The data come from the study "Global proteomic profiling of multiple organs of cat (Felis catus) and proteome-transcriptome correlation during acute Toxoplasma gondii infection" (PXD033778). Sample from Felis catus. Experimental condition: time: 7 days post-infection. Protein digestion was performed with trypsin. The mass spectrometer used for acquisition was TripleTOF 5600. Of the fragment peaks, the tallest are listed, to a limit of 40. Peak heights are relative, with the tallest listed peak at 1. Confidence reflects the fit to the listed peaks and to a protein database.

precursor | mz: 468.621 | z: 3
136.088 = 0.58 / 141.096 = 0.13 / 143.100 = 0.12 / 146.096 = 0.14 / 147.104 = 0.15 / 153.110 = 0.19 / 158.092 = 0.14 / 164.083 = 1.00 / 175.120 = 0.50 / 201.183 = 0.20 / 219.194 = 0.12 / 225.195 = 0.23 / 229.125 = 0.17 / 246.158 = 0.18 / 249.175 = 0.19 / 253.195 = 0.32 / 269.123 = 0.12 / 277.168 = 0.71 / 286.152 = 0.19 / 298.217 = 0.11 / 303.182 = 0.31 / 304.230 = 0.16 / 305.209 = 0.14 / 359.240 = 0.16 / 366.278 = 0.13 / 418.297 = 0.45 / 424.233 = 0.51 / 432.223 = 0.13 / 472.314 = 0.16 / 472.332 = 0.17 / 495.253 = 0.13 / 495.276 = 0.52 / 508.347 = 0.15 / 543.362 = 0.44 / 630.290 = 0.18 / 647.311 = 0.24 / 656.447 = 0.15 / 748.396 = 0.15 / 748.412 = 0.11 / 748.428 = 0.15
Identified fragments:
175.12  y1
418.30  b1
543.36  y5
246.16  y2
472.33  y4
359.24  y3
656.45  y6
158.09  y1-NH3
748.41  b4
Suggested sequence: [iTRAQ8plex]-ISQDLALIAR [0.99]
Matched intensity: 23%
Bonds covered: 7 of 9
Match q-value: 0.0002
Protein: FHA domain-containing protein (CEP170, A0ABI7WYP7)
Location: 1361-1370
Precursor neutral mass: 1402.841 Da
Stretches of unproven order: S2-D4